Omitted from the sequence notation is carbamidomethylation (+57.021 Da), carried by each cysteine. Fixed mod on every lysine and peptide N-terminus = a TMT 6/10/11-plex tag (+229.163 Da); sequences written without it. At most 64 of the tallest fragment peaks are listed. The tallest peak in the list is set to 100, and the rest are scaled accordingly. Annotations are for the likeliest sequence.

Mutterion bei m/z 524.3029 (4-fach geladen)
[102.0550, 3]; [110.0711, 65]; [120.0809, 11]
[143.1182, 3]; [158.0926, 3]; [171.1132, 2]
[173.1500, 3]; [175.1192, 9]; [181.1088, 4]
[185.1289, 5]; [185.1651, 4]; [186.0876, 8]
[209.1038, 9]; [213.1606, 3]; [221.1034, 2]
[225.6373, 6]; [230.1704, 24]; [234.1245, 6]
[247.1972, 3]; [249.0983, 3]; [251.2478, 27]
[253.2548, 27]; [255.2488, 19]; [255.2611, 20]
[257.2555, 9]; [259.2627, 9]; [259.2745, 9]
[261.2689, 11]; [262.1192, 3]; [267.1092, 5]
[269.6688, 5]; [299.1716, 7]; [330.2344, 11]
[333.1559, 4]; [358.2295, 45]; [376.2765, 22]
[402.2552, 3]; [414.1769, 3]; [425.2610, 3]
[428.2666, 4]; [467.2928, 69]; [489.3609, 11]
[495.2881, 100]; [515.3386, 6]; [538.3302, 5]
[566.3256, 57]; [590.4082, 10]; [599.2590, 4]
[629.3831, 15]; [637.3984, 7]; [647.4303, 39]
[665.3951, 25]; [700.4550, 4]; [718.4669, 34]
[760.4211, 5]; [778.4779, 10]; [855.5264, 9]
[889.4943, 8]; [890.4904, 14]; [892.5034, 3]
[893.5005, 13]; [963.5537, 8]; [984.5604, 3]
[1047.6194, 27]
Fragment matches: 376.2765 y1 +K, 489.3609 y2 +L, 590.4082 y3 +T, 647.4303 y4 +G, 718.4669 y5 +A, 855.5264 y6 +H, 428.2666 y6(2+), 984.5604 y7 +E, 358.2295 b1 +Q, 495.2881 b2 +H, 566.3256 b3 +A, 665.3951 b4 +V, 778.4779 b5 +L, 425.2610 b6(2+) +A, 963.5537 b7 +N, 700.4550 y5-H2O, 330.2344 a1, 467.2928 a2, 538.3302 a3, 637.3984 a4, 143.1182 internal AV-CO, 158.0926 internal AN-CO, 171.1132 internal AV, 181.1088 internal HA-CO, 185.1289 internal LA, 185.1651 internal VL-CO, 186.0876 internal AN, 209.1038 internal HA, 213.1606 internal VL, 234.1245 internal NF-CO, 249.0983 internal EH-H2O, 262.1192 internal NF, 267.1092 internal EH, 299.1716 internal LAN, 333.1559 internal ANF, 414.1769 internal FEH, 102.0550 immonium E, 110.0711 immonium H, 120.0809 immonium F, 230.1704 intact tag
Rank 1: QHAVLANFEHAGTLK
Probability: 0.99
Molecular formula: C89[13C]8H154N24[15N]2O25; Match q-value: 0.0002; Neutral mass: 2093.182 Da; Order taken from the database: none

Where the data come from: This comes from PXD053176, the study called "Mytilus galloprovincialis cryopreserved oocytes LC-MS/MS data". The specimen is from Mytilus galloprovincialis. The sample: material: oocytes; multiplexed conditions: seawater control, DMSO 1.5 M, ethylene glycol 1.5 M, each cryoprotectant with flash freezing or monitored slow freezing; fraction: 6. The enzyme used for digestion was trypsin. The peptides were measured on LTQ Orbitrap Elite.